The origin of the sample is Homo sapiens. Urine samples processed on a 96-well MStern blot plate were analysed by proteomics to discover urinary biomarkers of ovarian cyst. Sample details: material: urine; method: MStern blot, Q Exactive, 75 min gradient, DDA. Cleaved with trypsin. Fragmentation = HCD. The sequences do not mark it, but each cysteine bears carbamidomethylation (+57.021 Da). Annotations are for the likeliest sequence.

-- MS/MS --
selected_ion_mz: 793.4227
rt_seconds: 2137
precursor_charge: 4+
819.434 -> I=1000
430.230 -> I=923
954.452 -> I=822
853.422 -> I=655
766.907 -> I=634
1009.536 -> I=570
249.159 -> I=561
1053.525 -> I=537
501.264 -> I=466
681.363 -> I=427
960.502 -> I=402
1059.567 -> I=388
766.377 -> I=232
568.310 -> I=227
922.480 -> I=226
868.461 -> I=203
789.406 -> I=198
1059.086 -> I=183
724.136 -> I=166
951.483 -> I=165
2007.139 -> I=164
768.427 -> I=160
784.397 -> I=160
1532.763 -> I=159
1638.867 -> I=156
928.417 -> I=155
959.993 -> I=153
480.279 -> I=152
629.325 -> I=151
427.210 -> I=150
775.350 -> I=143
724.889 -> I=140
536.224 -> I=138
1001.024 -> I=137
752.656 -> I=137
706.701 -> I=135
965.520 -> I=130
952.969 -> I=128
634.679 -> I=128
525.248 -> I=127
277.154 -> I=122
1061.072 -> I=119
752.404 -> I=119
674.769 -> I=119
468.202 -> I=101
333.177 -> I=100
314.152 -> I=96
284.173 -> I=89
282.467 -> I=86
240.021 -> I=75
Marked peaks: 333.177 y3 +GEK, 430.230 y4 +P, 501.264 y5 +A, 629.325 y6 +Q, 766.377 y7 +H, 853.422 y8 +S, 427.210 y8(2+), 954.452 y9 +T, 1053.525 y10 +V, 766.907 y15(2+), 922.480 y25(3+), 724.136 y26(4+) +K, 752.404 y27(4+) +L, 277.154 b2 +YL, 568.310 b4 +KY, 819.434 b13(2+), 959.993 b16(2+) +PPS, 1009.536 b17(2+) +V, 1059.086 b18(2+) +V, 965.520 b26(3+), 951.483 b16-17(2+), 1001.024 b17-17(2+), 249.159 a2, 480.279 internal-PPSVV, 752.656 y27(4+) isotope, 960.502 b16(2+) isotope
Peptide call: YLKYSKNILDRQDPPSVVVTSHQAPGEK at M+1
How sure: 90%
Could also be: none close
Modifications: none
Formula: C141H225N39O44
Theoretical neutral mass: 3168.6568 Da
Cleavages seen: 16 of 27
Observed mass: 3169.662 Da (M+1 peak)
Residues the ladder does not order: S5-D13, P14-S16, E27-K28